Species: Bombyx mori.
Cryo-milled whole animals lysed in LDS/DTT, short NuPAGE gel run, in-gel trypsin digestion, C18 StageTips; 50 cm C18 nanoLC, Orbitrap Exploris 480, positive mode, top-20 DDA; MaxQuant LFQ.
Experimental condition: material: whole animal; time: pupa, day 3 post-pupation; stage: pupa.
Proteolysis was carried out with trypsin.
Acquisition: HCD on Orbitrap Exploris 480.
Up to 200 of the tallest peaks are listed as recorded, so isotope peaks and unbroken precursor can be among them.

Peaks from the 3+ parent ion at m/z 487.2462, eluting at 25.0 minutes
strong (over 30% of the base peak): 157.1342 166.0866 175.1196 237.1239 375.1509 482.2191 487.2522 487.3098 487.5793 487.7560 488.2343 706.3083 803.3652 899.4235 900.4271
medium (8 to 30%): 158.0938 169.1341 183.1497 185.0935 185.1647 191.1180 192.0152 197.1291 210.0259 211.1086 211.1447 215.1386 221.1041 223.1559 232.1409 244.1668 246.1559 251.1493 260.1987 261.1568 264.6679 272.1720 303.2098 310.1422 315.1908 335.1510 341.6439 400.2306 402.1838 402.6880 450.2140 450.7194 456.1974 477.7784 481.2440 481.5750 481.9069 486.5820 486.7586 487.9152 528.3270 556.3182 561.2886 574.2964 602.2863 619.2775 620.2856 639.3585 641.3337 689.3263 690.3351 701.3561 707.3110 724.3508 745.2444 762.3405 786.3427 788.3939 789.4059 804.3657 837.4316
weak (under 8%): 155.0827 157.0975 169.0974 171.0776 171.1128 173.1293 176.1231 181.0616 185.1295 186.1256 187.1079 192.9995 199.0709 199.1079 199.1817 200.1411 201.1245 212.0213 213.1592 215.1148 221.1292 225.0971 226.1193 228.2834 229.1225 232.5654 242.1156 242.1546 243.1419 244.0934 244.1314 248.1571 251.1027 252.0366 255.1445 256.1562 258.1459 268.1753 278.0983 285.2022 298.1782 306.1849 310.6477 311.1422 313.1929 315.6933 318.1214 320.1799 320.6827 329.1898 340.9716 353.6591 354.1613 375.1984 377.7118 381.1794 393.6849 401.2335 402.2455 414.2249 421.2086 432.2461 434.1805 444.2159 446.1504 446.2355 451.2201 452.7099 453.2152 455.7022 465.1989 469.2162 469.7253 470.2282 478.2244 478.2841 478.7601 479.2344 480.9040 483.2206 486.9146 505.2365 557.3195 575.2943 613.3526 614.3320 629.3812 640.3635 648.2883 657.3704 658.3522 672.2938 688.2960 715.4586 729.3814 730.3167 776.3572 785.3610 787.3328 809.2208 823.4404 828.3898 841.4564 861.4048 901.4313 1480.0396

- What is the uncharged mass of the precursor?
  Mass (neutral) 1458.717 Da, computed as (m/z − 1.00728) × 3.

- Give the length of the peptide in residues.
  The peptide has 12 residues.

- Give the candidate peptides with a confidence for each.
  KRN[Deamidated]GVTPSHFC[Carbamidomethyl]R
Assignment confidence: 98%

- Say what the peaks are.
  m/z 158.0938: y1-NH3
m/z 175.1196: y1
m/z 176.1231: y1 13C
m/z 258.1459: internal-GVT
m/z 268.1753: b2-NH3
m/z 285.2022: b2
m/z 298.1782: internal-VTP
m/z 310.1422: y4(2+)
m/z 318.1214: y2-NH3
m/z 320.1799: b6-H2O(2+)
m/z 320.6827: b6-H2O(2+) 13C
m/z 329.1898: b6(2+)
m/z 335.1510: y2
m/z 353.6591: y5(2+)
m/z 354.1613: y5(2+) 13C
m/z 377.7118: b7(2+)
m/z 400.2306: b3
m/z 401.2335: b3 13C
m/z 402.1838: y6(2+)
m/z 402.6880: y6(2+) 13C
m/z 452.7099: y7(2+)
m/z 453.2152: y7(2+) 13C
m/z 465.1989: y3-NH3
m/z 481.2440: p-H2O(3+)
m/z 481.5750: p-H2O(3+) 13C
m/z 481.9069: p-H2O(3+) 13C2
m/z 482.2191: y3
m/z 483.2206: y3 13C
m/z 528.3270: a5
m/z 556.3182: b5
m/z 557.3195: b5 13C
m/z 619.2775: y4
m/z 620.2856: y4 13C
m/z 639.3585: b6-H2O
m/z 640.3635: b6-H2O 13C
m/z 657.3704: b6
m/z 688.2960: y5-H2O
m/z 706.3083: y5
m/z 707.3110: y5 13C
m/z 785.3610: y6-H2O
m/z 786.3427: y6-NH3
m/z 803.3652: y6
m/z 804.3657: y6 13C
m/z 823.4404: b8-H2O
m/z 841.4564: b8

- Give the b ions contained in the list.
  b2, b3, b5, b6, b7 and b8.

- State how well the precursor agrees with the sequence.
  Using the theoretical m/z of 487.2456, one obtains an error of +1.2 ppm.